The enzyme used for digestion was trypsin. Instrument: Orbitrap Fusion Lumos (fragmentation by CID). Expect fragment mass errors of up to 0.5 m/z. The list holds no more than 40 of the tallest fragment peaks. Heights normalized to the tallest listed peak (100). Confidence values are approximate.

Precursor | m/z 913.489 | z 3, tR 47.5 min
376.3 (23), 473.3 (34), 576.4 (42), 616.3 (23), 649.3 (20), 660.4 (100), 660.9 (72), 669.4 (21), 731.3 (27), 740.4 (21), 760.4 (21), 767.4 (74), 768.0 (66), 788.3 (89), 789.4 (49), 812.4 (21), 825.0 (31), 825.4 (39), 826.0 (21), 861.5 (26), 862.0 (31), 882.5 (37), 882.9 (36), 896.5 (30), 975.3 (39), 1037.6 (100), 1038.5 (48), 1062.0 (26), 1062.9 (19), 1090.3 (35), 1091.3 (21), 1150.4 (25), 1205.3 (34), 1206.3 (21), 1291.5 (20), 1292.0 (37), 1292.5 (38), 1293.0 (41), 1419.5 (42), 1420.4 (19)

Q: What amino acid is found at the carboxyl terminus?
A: Lysine (K).

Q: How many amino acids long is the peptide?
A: Residues: 16.

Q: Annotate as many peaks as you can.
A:
376.3: y1+ +K[TMT6plex]
861.5: y3+ +K[TMT6plex]Q
660.4: y5++ +TK[TMT6plex]
767.4: y7++ +VD
825.4: y8++ +D
882.5: y9++ +D
1062.0: y12++ +DED
616.3: b4+
731.3: b5+ +D
975.3: b7+ +ED
1090.3: b8+ +D
1205.3: b9+ +D
1419.5: b11+ +VD
788.3: b15+++
473.3: a3+
1091.3: b8+ 13C
1206.3: b9+ 13C
1420.4: b11+ 13C

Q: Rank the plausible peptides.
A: [TMT6plex]-AAEDDEDDDVDTK[TMT6plex]K[TMT6plex]QK[TMT6plex]
Chance of being right: 99%

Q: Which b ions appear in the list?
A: b4, b5, b7, b8, b9, b11 and b15.

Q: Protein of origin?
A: Prothymosin alpha (PTMA, P06454, Homo sapiens), residues 91 to 106; the same sequence is also encoded elsewhere (other genes: 1).

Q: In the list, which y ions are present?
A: y1, y3, y5, y7, y8, y9 and y12.